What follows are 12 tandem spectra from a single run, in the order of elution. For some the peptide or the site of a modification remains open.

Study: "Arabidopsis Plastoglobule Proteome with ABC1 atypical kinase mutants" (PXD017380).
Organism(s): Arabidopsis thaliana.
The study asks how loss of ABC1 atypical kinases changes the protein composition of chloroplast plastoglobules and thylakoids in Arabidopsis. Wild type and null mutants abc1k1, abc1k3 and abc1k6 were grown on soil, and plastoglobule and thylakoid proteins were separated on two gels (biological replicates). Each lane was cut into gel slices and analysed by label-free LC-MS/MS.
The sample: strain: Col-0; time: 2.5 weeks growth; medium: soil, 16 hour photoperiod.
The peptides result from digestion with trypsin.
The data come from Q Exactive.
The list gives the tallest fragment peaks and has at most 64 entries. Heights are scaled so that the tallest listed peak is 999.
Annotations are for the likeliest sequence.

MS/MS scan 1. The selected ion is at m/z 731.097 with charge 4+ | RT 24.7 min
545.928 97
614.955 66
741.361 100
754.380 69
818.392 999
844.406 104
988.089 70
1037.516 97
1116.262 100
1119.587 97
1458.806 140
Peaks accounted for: y16^2+ (818.39), b8 (844.41), y14^2+ (741.36), y10 (1037.52), y16^3+ (545.93)
ID: TSEEKPTAEANQPGLDSESKDSVTDSAK, 60%; else none of these, 40%

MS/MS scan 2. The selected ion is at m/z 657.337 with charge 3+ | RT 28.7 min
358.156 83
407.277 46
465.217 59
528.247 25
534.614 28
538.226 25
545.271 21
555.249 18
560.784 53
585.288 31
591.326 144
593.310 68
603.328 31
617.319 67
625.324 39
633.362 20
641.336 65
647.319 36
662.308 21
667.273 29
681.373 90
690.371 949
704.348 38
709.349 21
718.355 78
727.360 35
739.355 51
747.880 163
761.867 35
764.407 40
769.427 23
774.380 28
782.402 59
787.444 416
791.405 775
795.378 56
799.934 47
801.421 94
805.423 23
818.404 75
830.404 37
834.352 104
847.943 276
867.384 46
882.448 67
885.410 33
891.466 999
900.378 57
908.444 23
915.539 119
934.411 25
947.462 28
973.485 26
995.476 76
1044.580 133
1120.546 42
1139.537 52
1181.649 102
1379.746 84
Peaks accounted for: y7 (801.42), b13 (1379.75), y11^2+ (593.31), b8 (882.45)
ID: VEPITNMPLSSIPDSVDR, 60%; else none of these, 40%

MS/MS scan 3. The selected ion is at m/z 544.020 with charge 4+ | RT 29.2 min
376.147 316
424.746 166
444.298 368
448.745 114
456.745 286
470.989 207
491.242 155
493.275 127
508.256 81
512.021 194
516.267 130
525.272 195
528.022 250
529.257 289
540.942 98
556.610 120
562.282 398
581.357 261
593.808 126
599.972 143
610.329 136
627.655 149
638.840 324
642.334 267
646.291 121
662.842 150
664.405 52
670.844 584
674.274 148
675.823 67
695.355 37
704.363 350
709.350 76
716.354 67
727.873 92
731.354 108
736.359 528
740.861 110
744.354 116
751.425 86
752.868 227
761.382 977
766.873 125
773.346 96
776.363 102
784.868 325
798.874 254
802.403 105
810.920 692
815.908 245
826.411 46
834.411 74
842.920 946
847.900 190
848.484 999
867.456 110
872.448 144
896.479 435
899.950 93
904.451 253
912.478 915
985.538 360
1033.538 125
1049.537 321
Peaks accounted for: y8-CH4SO (848.48), y15^2+ (842.92), y8 (912.48), y15-CH4SO^2+ (810.92), y12^2+ (670.84), y13^2+ (736.36), y15^3+ (562.28), y4 (444.30), y9-CH4SO (985.54), y13-CH4SO^2+ (704.36), y14-NH3^2+ (784.87), y12-CH4SO^2+ (638.84), y9 (1049.54), y14^3+ (529.26), y8^2+ (456.75), y11^2+ (642.33), y5 (581.36), precursor-CH4SO^4+ (528.02), y9^2+ (525.27), y8-CH4SO^2+ (424.75), y13^3+ (491.24), y16^3+ (599.97), y11-CH4SO^2+ (610.33), y9-H2O^2+ (516.27), y9-CH4SO^2+ (493.28), y10^2+ (593.81), y7-CH4SO (751.43), y15-NH3^2+ (834.41)
ID: DLM[Oxidation]IVNMGPHHPSM[Oxidation]HGVLR, 95%; else DLMIVNM[Oxidation]GPHHPSM[Oxidation]HGVLR, 5%
Positional isomers that this scan does not fully resolve.
Elemental formula: C92H149N29O26S3
Monoisotopic mass: 2172.0391 Da
Share of listed intensity explained: 62%

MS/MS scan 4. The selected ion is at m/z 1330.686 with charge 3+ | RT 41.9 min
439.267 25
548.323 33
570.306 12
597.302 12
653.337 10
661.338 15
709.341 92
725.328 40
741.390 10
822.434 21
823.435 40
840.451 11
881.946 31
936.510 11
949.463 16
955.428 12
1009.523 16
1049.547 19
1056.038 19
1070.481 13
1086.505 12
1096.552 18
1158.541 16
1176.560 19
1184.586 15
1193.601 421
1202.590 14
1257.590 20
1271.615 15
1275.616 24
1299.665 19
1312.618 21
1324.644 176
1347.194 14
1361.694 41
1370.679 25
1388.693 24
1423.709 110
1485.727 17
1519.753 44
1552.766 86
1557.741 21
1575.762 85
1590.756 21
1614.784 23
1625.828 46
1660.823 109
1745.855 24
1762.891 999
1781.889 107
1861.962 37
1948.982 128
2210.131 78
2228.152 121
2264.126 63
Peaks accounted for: y15 (1762.89), y10 (1193.60), y11 (1324.64), y17 (1948.98), b22 (2228.15), y12 (1423.71), y31^2+ (1660.82), y33^2+ (1781.89), y13 (1552.77), y29^2+ (1575.76), b22-H2O (2210.13), y20 (2264.13), b30^2+ (1519.75), b8-NH3 (823.44), y16 (1861.96), y4 (548.32), y15^2+ (881.95), y15-NH3 (1745.86), b8-H2O (822.43), y10-NH3 (1176.56), b21-H2O^2+ (1056.04), y9 (1096.55), y8 (1009.52), y10^2+ (597.30), b8 (840.45), b9-NH3 (936.51), b7 (741.39), b6-NH3 (653.34)
ID: LNTVNQAVITEDGSGKVESVSVPLEVMPSGQFEPLYR, 90%
Elemental formula: C175H281N45O59S
Monoisotopic mass: 3989.0092 Da
Share of listed intensity explained: 82%

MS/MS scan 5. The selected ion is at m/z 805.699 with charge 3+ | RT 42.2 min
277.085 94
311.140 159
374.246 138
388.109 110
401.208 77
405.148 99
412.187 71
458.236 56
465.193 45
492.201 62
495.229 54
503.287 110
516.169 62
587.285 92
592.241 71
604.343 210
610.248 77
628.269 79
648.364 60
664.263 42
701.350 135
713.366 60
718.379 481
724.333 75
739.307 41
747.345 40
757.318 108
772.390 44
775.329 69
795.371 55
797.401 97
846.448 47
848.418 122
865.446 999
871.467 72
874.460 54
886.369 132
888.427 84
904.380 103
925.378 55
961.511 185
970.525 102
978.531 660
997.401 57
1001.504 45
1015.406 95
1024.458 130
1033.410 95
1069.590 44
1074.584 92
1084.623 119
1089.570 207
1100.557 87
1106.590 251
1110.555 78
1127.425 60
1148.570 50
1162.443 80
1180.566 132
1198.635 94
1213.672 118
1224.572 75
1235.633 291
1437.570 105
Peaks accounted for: y7 (865.45), y8 (978.53), y6 (718.38), y10 (1235.63), y9 (1106.59), y5 (604.34), y9-NH3 (1089.57), y8-NH3 (961.51), b2 (311.14), y3 (374.25), y6-NH3 (701.35), b7-H2O (886.37), y7-NH3 (848.42), y4 (503.29), b6-H2O (757.32), b11 (1437.57), b7 (904.38), int M[Oxidation]EQ (405.15), b8-H2O (1015.41), b8 (1033.41), int EM[Oxidation] (277.09), b9-H2O (1162.44), b5 (628.27), b5-H2O (610.25), b3 (412.19), b6 (775.33), b4-H2O (495.23), y12-H2O^2+ (747.35)
ID: FYTTDFEEM[Oxidation]EQLFNTEINK, 99%
Elemental formula: C108H155N23O38S
Monoisotopic mass: 2414.0624 Da
Share of listed intensity explained: 67%

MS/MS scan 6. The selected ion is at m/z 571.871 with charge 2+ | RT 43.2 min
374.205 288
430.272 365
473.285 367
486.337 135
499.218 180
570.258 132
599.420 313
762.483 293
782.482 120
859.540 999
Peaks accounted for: y7 (859.54), y7^2+ (430.27), y5 (599.42), y6 (762.48), int LPY (374.21), y4 (486.34)
ID: LGLPYLLVVR, 90%
Elemental formula: C56H95N13O12
Monoisotopic mass: 1141.7223 Da
Share of listed intensity explained: 75%

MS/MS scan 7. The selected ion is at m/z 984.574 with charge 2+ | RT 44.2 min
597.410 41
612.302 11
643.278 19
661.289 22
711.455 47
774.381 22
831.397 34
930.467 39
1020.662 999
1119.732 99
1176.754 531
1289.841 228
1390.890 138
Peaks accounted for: y9 (1020.66), y11 (1176.75), y12 (1289.84), y13 (1390.89), y10 (1119.73), y6 (711.46), y5 (597.41), b10-H2O (930.47), b9-H2O (831.40), b8-H2O (774.38)
ID: TFASGNTLGVPLVNPLLVR, 90%
Elemental formula: C90H150N24O25
Monoisotopic mass: 1967.1204 Da
Share of listed intensity explained: 98%

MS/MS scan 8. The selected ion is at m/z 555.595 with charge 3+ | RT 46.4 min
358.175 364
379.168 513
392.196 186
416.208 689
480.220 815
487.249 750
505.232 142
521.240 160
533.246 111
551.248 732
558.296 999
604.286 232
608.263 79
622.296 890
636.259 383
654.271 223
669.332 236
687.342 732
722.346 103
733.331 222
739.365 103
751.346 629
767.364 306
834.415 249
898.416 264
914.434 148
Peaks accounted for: y6-CH4SO (558.30), y6 (622.30), y4 (480.22), y7-CH4SO (687.34), y7 (751.35), y3 (379.17), b5-H2O (636.26), b3-H2O (358.18), b6 (767.36), y8 (898.42), y8-CH4SO (834.42), y6-H2O (604.29), b5 (654.27), y7-H2O (733.33), b4-H2O (521.24), b7 (914.43), int DLFE (505.23), y5-H2O (533.25), a6 (739.37)
ID: EFVYDLFEAATGM[Oxidation]R, 90%
Elemental formula: C75H109N17O24S
Monoisotopic mass: 1663.7552 Da
Share of listed intensity explained: 73%

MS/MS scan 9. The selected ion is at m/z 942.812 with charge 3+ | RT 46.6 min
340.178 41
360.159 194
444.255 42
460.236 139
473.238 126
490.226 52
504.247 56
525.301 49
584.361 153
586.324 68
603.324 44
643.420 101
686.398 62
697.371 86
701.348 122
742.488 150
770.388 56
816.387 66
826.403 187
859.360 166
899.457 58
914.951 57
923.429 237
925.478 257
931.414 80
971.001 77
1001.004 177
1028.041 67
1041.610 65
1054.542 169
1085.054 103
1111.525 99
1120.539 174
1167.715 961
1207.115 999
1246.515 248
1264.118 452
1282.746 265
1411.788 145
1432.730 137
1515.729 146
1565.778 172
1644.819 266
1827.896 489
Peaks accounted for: y22^2+ (1207.12), y11 (1167.72), y17 (1827.90), y23^2+ (1264.12), y12 (1282.75), int PFD (360.16), y11^2+ (584.36), y7 (742.49), y13 (1411.79), int PFDL (473.24), y20^2+ (1085.05), y6 (643.42), y18^2+ (971.00), int PFDLL (586.32)
ID: [Acetyl]-ASVNPFDLLDDDAEDPSQIVASKPLK, 90%
Elemental formula: C124H196N30O45
Monoisotopic mass: 2825.3971 Da
Share of listed intensity explained: 54%

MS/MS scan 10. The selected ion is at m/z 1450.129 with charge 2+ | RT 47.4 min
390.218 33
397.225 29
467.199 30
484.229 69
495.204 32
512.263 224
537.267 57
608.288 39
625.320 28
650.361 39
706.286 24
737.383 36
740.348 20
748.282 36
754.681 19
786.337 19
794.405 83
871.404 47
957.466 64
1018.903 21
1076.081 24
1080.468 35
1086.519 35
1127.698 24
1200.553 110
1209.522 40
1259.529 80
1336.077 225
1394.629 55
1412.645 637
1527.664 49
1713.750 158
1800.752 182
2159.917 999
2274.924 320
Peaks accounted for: y20 (2159.92), y13 (1412.65), y21 (2274.92), y24^2+ (1336.08), y17 (1800.75), y16 (1713.75), y11 (1200.55), y8 (794.41), y9 (957.47), y5 (537.27), y13-H2O (1394.63), y14 (1527.66), y6 (650.36), b5-NH3 (608.29), y7 (737.38), y20^2+ (1080.47), y10 (1086.52), b4-NH3 (495.20), int PWL (397.23), b5 (625.32), b6 (740.35)
ID: NNPWLDPFDSGEDPDNEYGSLFADGK, 99%
Elemental formula: C128H175N31O47
Monoisotopic mass: 2898.2257 Da
Share of listed intensity explained: 82%

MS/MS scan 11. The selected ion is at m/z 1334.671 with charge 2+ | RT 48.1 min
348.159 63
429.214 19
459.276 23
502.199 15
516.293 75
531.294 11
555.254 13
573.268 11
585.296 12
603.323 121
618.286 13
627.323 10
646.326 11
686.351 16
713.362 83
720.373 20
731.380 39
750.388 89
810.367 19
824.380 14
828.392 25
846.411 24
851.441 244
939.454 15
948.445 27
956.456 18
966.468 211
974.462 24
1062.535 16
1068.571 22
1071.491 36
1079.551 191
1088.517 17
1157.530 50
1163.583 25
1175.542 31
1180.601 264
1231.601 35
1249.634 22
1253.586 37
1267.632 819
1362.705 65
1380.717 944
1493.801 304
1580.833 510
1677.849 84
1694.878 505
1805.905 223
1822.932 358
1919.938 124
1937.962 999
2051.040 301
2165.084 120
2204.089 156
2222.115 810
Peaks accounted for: y19 (1937.96), y14 (1380.72), y13 (1267.63), y22 (2222.12), y16 (1580.83), y17 (1694.88), y18 (1822.93), y15 (1493.80), y20 (2051.04), y12 (1180.60), y9 (851.44), y18-NH3 (1805.91), y10 (966.47), y11 (1079.55), y22-H2O (2204.09), y19-H2O (1919.94), y7 (603.32), y21 (2165.08), y8 (750.39), y17-NH3 (1677.85), b7-H2O (713.36), y6 (516.29), y14-H2O (1362.71), b3 (348.16), b11-H2O (1157.53), b7 (731.38), b11 (1175.54), y12-NH3 (1163.58), b8-H2O (828.39), b9 (974.46), b8 (846.41), y13-H2O (1249.63), b4-H2O (429.21), b9-H2O (956.46), y11-NH3 (1062.54), b6 (618.29)
ID: EAFVGNLDQNSILSTLDTFSGGGIGR, 99%
Elemental formula: C115H182N32O41
Monoisotopic mass: 2667.3140 Da
Share of listed intensity explained: 96%

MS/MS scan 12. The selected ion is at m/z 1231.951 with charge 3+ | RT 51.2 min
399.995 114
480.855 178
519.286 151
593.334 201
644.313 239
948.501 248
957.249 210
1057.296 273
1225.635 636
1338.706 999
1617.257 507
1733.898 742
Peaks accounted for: y12 (1338.71), y17 (1733.90), y11 (1225.64), y9 (948.50), y5 (593.33)
ID: DGEFSQGQLQPFGNIDINPAAGVLNYGQGLFEGLK, 60%; else none of these, 40%